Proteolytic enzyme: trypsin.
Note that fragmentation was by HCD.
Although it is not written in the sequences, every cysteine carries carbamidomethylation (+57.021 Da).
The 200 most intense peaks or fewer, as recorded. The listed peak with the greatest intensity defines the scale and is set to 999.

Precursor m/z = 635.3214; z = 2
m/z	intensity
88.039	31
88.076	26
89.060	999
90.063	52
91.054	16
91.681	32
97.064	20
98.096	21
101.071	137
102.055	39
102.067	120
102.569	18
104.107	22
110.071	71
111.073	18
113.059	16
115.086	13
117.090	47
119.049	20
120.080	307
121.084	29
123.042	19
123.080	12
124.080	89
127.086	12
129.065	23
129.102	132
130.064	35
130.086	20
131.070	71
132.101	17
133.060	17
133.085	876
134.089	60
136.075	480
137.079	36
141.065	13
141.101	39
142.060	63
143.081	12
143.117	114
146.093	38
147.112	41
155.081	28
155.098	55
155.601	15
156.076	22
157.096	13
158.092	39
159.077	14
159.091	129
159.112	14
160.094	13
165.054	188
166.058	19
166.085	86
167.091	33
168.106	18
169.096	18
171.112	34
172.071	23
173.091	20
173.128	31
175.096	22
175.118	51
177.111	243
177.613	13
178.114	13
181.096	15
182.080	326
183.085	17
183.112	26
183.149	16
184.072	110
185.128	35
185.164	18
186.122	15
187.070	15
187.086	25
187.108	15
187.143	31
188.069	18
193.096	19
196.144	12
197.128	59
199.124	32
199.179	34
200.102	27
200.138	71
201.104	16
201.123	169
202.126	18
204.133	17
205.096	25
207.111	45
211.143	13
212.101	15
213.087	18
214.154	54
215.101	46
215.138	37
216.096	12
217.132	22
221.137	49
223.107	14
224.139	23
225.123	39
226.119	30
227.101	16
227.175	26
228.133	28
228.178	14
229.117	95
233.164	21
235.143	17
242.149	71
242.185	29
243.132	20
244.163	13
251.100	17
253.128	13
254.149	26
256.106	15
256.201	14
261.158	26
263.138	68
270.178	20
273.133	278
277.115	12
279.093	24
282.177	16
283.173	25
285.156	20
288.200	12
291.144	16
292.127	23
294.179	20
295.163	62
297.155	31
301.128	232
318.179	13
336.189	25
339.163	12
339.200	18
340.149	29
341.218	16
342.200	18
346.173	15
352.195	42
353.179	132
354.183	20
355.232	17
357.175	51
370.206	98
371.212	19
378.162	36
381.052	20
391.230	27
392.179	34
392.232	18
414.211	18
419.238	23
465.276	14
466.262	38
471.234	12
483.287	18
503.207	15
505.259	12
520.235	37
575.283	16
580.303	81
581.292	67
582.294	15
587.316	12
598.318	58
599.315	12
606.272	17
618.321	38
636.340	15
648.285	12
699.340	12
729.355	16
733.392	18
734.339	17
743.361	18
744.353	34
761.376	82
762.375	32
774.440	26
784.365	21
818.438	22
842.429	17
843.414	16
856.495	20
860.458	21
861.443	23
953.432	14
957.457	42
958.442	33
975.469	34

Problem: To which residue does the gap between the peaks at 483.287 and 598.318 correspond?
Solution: Taking the difference yields 115.031, in agreement with aspartate (D), residue mass 115.027.

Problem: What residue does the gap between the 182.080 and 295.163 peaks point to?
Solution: The gap amounts to 113.083; the matching residue is leucine or isoleucine (L/I) at residue mass 113.084.

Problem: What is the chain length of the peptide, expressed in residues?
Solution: Length: 10 residues.

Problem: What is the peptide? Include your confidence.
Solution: QLQLDYVDLY
Reliability: 99%

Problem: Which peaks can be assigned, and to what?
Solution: 136.075: immonium Y, 182.080: y1, 101.071: a1, 353.179: b3-NH3, 370.206: b3, 761.376: b6, 580.303: b5-H2O, 242.149: b2, 581.292: b5-NH3, 295.163: y2, 598.318: b5, 214.154: a2, 357.175: int(QLD), 352.195: b3-H2O, 957.457: b8-H2O, 225.123: b2-NH3, 466.262: b4-NH3, 520.235: int(QLDY), 378.162: int(DYV), 137.079: immonium Y iso1, 392.179: y3-H2O, 975.469: b8, 744.353: b6-NH3, 958.442: b8-NH3, 762.375: b6 iso1, 88.039: immonium D, 224.139: b2-H2O, 354.183: b3-NH3 iso1, 371.212: b3 iso1, 743.361: b6-H2O, 483.287: b4, 183.085: y1 iso1, 355.232: int(LQL), 842.429: b7-H2O, 843.414: b7-NH3, 582.294: b5-NH3 iso1, 465.276: b4-H2O